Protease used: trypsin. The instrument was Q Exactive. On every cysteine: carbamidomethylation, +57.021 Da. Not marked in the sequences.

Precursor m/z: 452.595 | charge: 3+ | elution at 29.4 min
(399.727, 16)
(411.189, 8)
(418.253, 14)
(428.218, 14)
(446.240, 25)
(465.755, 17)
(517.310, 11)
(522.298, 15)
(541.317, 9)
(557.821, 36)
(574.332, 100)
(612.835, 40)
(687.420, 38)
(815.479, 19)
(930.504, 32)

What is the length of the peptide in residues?
It contains 12 residues.

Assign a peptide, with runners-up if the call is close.
IQALDQLGVDRK 99%

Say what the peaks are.
399.727 → y7-NH3++
428.218 → internal QALD
465.755 → y8++
517.310 → y4+
522.298 → y9++
557.821 → y10++
574.332 → y5+
612.835 → y11-H2O++
687.420 → y6+
815.479 → y7+
930.504 → y8+

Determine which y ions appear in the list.
y4, y5, y6, y7, y8, y9 and y10.